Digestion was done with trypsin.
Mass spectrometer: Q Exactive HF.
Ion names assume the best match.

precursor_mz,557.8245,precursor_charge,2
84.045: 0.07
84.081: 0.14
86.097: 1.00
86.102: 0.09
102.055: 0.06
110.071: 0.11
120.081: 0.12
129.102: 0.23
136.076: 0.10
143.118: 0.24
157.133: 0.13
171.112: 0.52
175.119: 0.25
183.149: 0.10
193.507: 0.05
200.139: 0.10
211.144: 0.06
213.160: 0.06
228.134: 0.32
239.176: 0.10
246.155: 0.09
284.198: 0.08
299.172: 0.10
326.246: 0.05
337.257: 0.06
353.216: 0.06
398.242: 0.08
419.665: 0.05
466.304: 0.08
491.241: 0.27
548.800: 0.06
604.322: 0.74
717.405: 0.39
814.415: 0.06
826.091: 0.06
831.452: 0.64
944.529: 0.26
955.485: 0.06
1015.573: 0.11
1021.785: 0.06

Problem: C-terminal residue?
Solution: That is arginine (R).

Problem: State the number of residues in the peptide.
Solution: Residues: 10.

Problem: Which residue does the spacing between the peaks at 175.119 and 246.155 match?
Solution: A gap of 71.036 fits alanine (A), residue mass 71.037.

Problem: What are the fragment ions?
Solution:
86.097 immonium L/I
604.322 y5
831.452 y7
171.112 b2
717.405 y6
228.134 int(LN)
491.241 y4
944.529 y8
175.119 y1
143.118 a2
1015.573 y9
299.172 int(ALN)
200.139 int(LN-CO)
246.155 y2
284.198 b3
398.242 b4
814.415 y7-NH3

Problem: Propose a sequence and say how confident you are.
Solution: VALNILNMAR
Confidence in the match: confident, 99%